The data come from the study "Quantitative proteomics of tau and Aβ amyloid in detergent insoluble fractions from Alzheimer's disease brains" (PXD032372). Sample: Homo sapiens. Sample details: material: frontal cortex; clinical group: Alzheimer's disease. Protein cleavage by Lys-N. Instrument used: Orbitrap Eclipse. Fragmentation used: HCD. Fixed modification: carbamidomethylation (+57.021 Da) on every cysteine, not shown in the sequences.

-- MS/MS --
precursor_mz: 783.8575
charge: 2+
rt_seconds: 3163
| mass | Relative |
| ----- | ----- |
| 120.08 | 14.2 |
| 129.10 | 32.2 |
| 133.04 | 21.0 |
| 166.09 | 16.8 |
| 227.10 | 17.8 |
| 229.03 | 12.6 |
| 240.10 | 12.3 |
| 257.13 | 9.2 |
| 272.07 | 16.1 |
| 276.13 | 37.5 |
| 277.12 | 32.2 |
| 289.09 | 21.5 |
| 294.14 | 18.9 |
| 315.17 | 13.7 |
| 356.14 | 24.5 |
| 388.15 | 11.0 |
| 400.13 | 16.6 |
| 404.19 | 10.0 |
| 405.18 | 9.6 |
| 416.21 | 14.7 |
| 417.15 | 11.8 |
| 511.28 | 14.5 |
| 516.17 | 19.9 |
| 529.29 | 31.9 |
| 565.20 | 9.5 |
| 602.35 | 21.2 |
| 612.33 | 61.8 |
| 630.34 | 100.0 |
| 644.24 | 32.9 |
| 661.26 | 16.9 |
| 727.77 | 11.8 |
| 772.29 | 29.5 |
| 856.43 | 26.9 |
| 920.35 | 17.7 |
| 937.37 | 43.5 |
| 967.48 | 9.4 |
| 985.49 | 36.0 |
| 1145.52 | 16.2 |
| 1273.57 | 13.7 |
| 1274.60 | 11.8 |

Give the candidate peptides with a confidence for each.
KADTLTPEECQQF
Match probability: 99%

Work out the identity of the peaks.
- Imm-F, 120.08
- Imm-C(cam), 133.04
- y(1), 166.09
- internal-PE, 227.10
- internal-QQ, 257.13
- y(2)-18, 276.13
- y(2)-17, 277.12
- internal-CQ, 289.09
- y(2), 294.14
- b(3), 315.17
- internal-PEE, 356.14
- y(3)-18, 404.19
- y(3)-17, 405.18
- b(4), 416.21
- internal-CQQ, 417.15
- b(5)-18, 511.28
- internal-PEEC, 516.17
- b(5), 529.29
- y(4)-17, 565.20
- a(6), 602.35
- b(6)-18, 612.33
- b(6), 630.34
- internal-PEECQ, 644.24
- internal-PEECQQ, 772.29
- b(8), 856.43
- y(7)-17, 920.35
- y(7), 937.37
- b(9)-18, 967.48
- b(9), 985.49
- b(10), 1145.52
- b(11), 1273.57

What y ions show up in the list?
y1, y2 and y7.